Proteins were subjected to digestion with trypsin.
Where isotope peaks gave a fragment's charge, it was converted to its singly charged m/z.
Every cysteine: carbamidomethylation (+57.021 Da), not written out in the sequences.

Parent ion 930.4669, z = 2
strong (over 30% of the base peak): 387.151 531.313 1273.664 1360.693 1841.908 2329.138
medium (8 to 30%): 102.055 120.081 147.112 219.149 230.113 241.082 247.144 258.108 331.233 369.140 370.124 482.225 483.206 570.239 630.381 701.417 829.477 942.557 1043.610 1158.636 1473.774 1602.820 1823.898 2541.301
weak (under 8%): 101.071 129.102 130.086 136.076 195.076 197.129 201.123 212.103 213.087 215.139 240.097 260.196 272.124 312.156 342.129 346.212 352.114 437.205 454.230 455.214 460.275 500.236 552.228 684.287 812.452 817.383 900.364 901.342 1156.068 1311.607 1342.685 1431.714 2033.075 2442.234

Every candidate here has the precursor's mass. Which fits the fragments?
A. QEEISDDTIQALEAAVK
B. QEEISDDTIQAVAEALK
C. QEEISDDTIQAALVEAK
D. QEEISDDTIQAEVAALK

(B)

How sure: 99%
Assigned peaks: 147.112 = y1+; 260.196 = y2+; 331.233 = y3+; 460.275 = y4+; 531.313 = y5+; 630.381 = y6+; 701.417 = y7+; 829.477 = y8+; 942.557 = y9+; 1043.610 = y10+; 1158.636 = y11+; 1273.664 = y12+; 1360.693 = y13+; 1473.774 = y14+; 1602.820 = y15+; 258.108 = b2+; 387.151 = b3+; 500.236 = b4+; 129.102 = y1-H2O+; 130.086 = y1-NH3+; 812.452 = y8-NH3+; 1342.685 = y13-H2O+; 240.097 = b2-H2O+; 241.082 = b2-NH3+; 369.140 = b3-H2O+; 370.124 = b3-NH3+; 482.225 = b4-H2O+; 483.206 = b4-NH3+; 570.239 = b5-NH3+; 684.287 = b6-H2O+; 900.364 = b8-H2O+; 901.342 = b8-NH3+; 1311.607 = b12-H2O+; 101.071 = a1+; 230.113 = a2+; 197.129 = int(TI-H2O); 201.123 = int(IS); 215.139 = int(TI); 272.124 = int(AEA); 102.055 = immonium E